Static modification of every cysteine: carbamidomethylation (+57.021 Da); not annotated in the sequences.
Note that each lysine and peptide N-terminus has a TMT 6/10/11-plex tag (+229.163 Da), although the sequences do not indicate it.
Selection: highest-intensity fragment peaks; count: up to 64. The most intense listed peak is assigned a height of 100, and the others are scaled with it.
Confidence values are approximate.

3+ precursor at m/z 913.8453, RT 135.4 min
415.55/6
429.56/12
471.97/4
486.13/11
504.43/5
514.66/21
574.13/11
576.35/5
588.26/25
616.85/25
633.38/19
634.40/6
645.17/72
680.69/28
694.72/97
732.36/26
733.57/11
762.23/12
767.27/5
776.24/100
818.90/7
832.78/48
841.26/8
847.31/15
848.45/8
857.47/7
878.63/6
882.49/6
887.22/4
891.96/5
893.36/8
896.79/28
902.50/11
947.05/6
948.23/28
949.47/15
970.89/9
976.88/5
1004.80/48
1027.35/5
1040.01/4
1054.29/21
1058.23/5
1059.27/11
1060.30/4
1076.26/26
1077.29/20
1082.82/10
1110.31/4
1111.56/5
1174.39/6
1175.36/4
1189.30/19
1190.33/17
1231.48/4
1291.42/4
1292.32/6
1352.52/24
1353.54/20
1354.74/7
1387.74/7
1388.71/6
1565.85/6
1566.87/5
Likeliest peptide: KAAQLGFGGVYIQTDVGGSGLSR
Confidence in the match: 0.99
Runners-up: none in contention
Formula: C116[13C]8H201N31[15N]2O36
Calculated mass: 2738.5121 Da
Backbone bonds with an ion: 14 of 22
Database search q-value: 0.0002
Order not shown by the fragments: K1-Q4, G18-R23
Peak annotations:
576.35: y6
633.38: y7 +G
732.36: y8 +V
847.31: y9 +D
948.23: y10 +T
1076.26: y11 +Q
1189.30: y12 +I
1352.52: y13 +Y
1565.85: y16 +GGV
857.47: b4
429.56: b4(2+)
486.13: b5(2+) +L
1027.35: b6 +G
514.66: b6(2+)
588.26: b7(2+) +F
1231.48: b8 +G
645.17: b9(2+) +G
1387.74: b10 +V
694.72: b10(2+)
776.24: b11(2+) +Y
832.78: b12(2+) +I
896.79: b13(2+) +Q
947.05: b14(2+) +T
1004.80: b15(2+) +D
1054.29: b16(2+) +V
1082.82: b17(2+) +G
1059.27: y11-NH3
634.40: y7 isotope
848.45: y9 isotope
1060.30: y11-NH3 isotope
1077.29: y11 isotope
1190.33: y12 isotope
1353.54: y13 isotope
1388.71: b10 isotope
1566.87: y16 isotope

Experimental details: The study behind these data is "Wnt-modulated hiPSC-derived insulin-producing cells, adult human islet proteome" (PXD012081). Sample source (organism): Homo sapiens. Sample details: run type: fraction series; material: hiPSC-derived pancreatic endocrine cells and adult pancreatic islets (mixed in TMT pool); extract: basic pH reversed-phase peptide fraction. Enzymatic digestion was performed using trypsin. Spectra were acquired by CID fragmentation; the instrument was Orbitrap Fusion. MS2 resolution: low (0.5 m/z tolerance).